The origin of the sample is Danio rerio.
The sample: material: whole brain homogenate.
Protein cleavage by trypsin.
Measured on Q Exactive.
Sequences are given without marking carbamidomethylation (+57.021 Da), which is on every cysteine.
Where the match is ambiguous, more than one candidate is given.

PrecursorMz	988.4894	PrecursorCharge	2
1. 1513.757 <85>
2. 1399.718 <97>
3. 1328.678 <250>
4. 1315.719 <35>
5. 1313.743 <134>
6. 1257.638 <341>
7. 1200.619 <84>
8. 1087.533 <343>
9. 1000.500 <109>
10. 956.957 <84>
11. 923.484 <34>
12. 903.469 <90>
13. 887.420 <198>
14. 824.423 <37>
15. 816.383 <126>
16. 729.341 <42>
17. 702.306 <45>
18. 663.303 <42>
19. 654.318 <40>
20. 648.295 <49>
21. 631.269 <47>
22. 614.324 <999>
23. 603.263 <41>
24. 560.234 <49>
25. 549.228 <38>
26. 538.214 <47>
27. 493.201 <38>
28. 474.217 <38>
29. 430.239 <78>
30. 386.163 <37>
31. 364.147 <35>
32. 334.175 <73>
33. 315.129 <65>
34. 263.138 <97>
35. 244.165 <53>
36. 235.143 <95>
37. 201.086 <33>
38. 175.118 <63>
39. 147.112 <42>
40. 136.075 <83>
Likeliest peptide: VYAENAAGLSLASDPSPSAR
Confidence: secure, 99%
Alternative assignments: none close
PTMs: none
Theoretical neutral mass: 1974.9647 Da
Protein match: Titin isoform X1 (ttn.1, A0AC58GHJ4)
Protein positions: 20400-20419
Organism: Danio rerio
Peak identities: 136.075 Y immonium | 175.118 y1 | 201.086 internal-AE | 235.143 a2 | 263.138 b2 | 315.129 internal-AEN | 334.175 b3 | 364.147 internal-YAE | 386.163 internal-AENA | 430.239 y4 | 560.234 b5-NH3 | 614.324 y6 | 631.269 b6-NH3 | 648.295 b6 | 702.306 b7-NH3 | 816.383 y8 | 887.420 y9 | 1000.500 y10 | 1087.533 y11 | 1200.619 y12 | 1257.638 y13 | 1328.678 y14 | 1399.718 y15 | 1513.757 y16